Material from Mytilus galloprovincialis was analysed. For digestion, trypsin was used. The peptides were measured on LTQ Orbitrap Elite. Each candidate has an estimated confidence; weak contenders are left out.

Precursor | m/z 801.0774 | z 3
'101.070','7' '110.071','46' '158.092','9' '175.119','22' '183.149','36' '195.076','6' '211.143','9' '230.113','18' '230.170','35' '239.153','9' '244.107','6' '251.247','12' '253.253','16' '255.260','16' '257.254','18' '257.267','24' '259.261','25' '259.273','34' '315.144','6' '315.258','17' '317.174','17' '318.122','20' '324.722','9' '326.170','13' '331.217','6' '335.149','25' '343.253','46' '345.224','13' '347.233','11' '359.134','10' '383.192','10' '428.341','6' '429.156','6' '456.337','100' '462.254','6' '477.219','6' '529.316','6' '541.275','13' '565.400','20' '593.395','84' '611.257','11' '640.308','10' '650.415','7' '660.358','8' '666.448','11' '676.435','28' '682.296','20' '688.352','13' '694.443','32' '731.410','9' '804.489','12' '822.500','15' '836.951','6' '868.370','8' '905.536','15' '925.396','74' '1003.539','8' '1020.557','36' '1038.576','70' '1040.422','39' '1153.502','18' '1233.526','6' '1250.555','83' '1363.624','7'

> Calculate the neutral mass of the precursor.
A neutral mass of 2400.210 Da follows from (m/z − 1.00728) × 3.

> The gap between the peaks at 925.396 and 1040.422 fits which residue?
Between the peaks lies a gap of 115.026, matching aspartate (D), for which the residue mass is 115.027.

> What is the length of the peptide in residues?
The peptide has 18 residues.

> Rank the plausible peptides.
* (tmt)-LLHTQTDIPIDGWAFEC(cam)R (prob. 99%)

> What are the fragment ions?
101.070: immonium Q
110.071: immonium H
158.092: y1-NH3
175.119: y1
183.149: internal IP-CO
211.143: internal IP
230.113: internal TQ
230.170: whole tag
244.107: internal GW
315.144: internal GWA
315.258: a1
318.122: y2-NH3
326.170: internal DIP
335.149: y2
343.253: b1
359.134: internal DGW
383.192: internal PIDG
428.341: a2
456.337: b2
565.400: a3
593.395: b3
611.257: y4
640.308: internal PIDGWA
666.448: a4
676.435: b4-H2O
682.296: y5
694.443: b4
804.489: b5-H2O
822.500: b5
868.370: y6
905.536: b6-H2O
925.396: y7
1020.557: b7-H2O
1038.576: b7
1040.422: y8
1153.502: y9
1233.526: y10-NH3
1250.555: y10

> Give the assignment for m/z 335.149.
m/z: 335.149 | Ion: y2 | Description: the last 2 residues (CR), charge 1+